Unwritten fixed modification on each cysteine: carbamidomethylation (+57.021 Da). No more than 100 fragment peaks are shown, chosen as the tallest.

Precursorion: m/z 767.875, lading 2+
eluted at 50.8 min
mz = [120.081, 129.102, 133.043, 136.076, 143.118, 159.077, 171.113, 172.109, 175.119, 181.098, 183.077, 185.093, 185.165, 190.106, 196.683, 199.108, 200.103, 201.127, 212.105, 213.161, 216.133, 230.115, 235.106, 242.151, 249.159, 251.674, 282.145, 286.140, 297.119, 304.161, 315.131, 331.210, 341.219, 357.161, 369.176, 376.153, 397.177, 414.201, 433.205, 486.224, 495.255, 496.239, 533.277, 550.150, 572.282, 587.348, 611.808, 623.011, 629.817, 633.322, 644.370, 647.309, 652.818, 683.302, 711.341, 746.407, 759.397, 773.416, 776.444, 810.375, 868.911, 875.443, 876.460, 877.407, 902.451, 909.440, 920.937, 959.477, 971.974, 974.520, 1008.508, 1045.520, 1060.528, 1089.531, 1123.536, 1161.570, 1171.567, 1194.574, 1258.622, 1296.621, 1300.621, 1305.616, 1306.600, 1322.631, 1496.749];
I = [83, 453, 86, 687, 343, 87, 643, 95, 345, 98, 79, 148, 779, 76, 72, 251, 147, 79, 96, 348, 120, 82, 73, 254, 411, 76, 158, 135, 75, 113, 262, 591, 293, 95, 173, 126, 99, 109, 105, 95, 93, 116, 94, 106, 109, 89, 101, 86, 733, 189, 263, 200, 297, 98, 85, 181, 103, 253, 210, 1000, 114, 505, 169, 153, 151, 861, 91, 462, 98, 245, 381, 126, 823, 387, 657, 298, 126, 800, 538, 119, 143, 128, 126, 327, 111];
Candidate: AVAGM(ox)DVELTVEER (high)
Mods: oxidation on M5 | Share of listed intensity explained: 17% | Bonds covered: 10 of 13 | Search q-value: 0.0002 | Order not shown by the fragments: A1-V2, G4-M5, T10-V11
Fragment annotation: 175.119: y1 | 304.161: y2 | 433.205: y3 | 633.322: y5 | 746.407: y6 | 875.443: y7 | 974.520: y8 | 1089.531: y9 | 647.309: y11^2 | 171.113: b2 | 242.151: b3 | 143.118: a2

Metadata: The protease used was trypsin. The mass spectrometer used for acquisition was Q Exactive HF.